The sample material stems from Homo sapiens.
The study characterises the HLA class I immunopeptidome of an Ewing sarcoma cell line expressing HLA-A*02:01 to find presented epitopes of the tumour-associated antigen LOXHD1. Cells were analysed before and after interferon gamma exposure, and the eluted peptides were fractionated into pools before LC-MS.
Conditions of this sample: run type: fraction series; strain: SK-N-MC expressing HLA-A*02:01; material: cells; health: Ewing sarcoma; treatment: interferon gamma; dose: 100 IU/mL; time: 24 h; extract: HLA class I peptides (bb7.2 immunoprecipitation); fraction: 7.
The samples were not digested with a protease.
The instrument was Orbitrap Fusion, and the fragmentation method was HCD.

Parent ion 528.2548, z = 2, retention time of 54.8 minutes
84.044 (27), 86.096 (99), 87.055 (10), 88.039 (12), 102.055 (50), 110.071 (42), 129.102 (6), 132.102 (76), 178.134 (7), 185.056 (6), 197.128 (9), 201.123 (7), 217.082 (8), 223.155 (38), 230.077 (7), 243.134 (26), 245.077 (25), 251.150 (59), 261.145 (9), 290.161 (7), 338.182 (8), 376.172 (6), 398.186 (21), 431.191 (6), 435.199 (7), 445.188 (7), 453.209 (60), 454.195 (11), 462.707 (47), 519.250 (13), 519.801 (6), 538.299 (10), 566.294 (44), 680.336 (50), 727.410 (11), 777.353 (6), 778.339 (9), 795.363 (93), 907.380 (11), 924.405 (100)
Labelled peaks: y(1) +L 132.102 | y(2) +E 261.145 | y(3) +D 376.172 | b(2) +HL 251.150 | b(3) +S 338.182 | b(4) +D 453.209 | b(5) +L 566.294 | b(6) +N 680.336 | b(7) +D 795.363 | b(7)^2 398.186 | b(8) +E 924.405 | b(8)^2 462.707 | y(2)-H2O 243.134 | b(4)-H2O 435.199 | b(7)-H2O 777.353 | b(7)-NH3 778.339 | b(8)-NH3 907.380 | b(8)-NH3^2 454.195 | a(2) 223.155 | a(5) 538.299 | precursor-H2O^2 519.250 | internal-LS 201.123 | internal-DE-CO 217.082 | internal-ND 230.077 | internal-DE 245.077 | imm E-H2O 84.044 | imm L/I 86.096 | imm N 87.055 | imm D 88.039 | imm E 102.055 | imm H 110.071
Possible sequences:
- HLSDLNDEL (prob. 99%)
PTMs: none | Precursor error: +1.8 ppm | Matched intensity: 94% | Organism: Homo sapiens | Order not fixed by the main ion series: H1-L2